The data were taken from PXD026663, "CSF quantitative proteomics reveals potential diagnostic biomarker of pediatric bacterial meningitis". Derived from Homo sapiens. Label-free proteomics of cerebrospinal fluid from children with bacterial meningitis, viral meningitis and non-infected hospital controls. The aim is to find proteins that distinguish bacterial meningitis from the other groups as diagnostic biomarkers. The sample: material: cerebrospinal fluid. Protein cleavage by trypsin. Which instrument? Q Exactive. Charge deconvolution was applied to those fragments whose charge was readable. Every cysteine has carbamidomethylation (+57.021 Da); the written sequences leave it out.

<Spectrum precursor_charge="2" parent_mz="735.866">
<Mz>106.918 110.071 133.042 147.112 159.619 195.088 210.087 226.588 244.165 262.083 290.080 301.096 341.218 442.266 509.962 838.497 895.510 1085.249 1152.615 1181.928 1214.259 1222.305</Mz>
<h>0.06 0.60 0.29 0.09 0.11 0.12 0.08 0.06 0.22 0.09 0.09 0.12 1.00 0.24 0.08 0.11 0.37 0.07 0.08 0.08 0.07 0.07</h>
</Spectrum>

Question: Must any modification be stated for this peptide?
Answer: No, there is none to report.

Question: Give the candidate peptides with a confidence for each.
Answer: GTCEQGPSIVTPPK
Match probability: 99%

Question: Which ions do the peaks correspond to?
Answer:
341.218  y3
895.510  y9
133.042  immonium C(cam)
442.266  y4
244.165  y2
301.096  b3-H2O
838.497  y8
147.112  y1
262.083  int(TC)
290.080  int(CE)
1152.615  y11

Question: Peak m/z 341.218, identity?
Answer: The ion at m/z 341.218 is y3, corresponding to the last 3 residues (PPK), charge 1+.